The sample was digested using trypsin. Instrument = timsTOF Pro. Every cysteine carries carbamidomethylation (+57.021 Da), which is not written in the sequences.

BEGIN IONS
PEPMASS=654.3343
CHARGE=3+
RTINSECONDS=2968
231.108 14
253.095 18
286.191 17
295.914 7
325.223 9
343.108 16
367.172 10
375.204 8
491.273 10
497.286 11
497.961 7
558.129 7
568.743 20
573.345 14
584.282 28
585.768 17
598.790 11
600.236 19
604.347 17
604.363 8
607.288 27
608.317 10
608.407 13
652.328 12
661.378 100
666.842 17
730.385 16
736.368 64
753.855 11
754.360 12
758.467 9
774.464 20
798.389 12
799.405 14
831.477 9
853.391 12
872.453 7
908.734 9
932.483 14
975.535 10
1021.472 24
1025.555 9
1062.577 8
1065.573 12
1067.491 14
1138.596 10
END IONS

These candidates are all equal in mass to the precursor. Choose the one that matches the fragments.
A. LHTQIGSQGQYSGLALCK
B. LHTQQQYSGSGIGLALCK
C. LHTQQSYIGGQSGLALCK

B (LHTQQQYSGSGIGLALCK). How many b and y ions match? 3 for A, 9 for B and 4 for C.

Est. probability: 0.99
Peaks accounted for: 491.273: y4+, 604.347: y5+, 661.378: y6+, 774.464: y7+, 831.477: y8+, 975.535: y10+, 1062.577: y11+, 608.317: b5+, 736.368: b6+, 585.768: b11-NH3++, 367.172: internal HTQ